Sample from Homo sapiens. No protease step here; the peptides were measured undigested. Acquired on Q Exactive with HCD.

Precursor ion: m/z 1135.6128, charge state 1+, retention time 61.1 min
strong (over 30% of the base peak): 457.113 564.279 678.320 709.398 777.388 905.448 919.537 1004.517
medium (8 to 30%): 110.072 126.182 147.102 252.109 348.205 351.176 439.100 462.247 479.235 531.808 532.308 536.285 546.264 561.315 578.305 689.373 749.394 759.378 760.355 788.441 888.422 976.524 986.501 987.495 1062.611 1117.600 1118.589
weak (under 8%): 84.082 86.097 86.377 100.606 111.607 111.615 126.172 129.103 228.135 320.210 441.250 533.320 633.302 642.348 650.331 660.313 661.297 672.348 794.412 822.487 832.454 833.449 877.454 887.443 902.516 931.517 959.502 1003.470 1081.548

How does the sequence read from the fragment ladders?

Precursor record: m/z 1135.6128 | charge 1+ | neutral mass 1134.606 Da.

In the y series, reading runs from the C-terminus and begins at water plus a proton (19.018):
y 709.398: +690.380 = a gap, not read here
y 822.487: +113.089 = L/I
y 919.537: +97.050 = P
MH+ exceeds the last y ion by 216.08, corresponding to a mass that would fit C + L/I, or D + T, or E + S

b ions: N-terminus first, starting mass one proton (1.007):
b 564.279: +563.272 = a gap, not read here
b 678.320: +114.041 = N
b 777.388: +99.068 = V
b 905.448: +128.060 = Q
b 1004.517: +99.069 = V
Last b ion to whole peptide (MH+, less water): 113.09 = L/I

Given the precursor mass, the b ion at 564.279 and the y ion at 709.398 break bonds that are 137.06 apart: H

The steps fix (216.08 Da)PLHNVQVL, where a mass stands for residues that they leave open. Read L as L or I.

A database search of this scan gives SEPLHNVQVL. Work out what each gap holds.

216.08 Da is SE, whose residues add up to 216.075.
The peptide's calculated mass is 1134.603 Da.

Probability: 99%
Peak labels:
* 86.097 = Imm-L/I
* 110.072 = Imm-H
* 228.135 = int VQ
* 252.109 = int HN
* 348.205 = int PLH
* 351.176 = int HNV
* 441.250 = int NVQV
* 462.247 = int PLHN
* 479.235 = int HNVQ
* 536.285 = a5
* 546.264 = b5-H2O
* 561.315 = int PLHNV
* 564.279 = b5
* 650.331 = a6
* 660.313 = b6-H2O
* 661.297 = b6-NH3
* 678.320 = b6
* 689.373 = int PLHNVQ
* 709.398 = y6
* 749.394 = a7
* 759.378 = b7-H2O
* 760.355 = b7-NH3
* 777.388 = b7
* 822.487 = y7
* 877.454 = a8
* 887.443 = b8-H2O
* 888.422 = b8-NH3
* 902.516 = y8-NH3
* 905.448 = b8
* 919.537 = y8
* 976.524 = a9
* 986.501 = b9-H2O
* 987.495 = b9-NH3
* 1004.517 = b9
* 1117.600 = precursor-H2O
* 1118.589 = precursor-NH3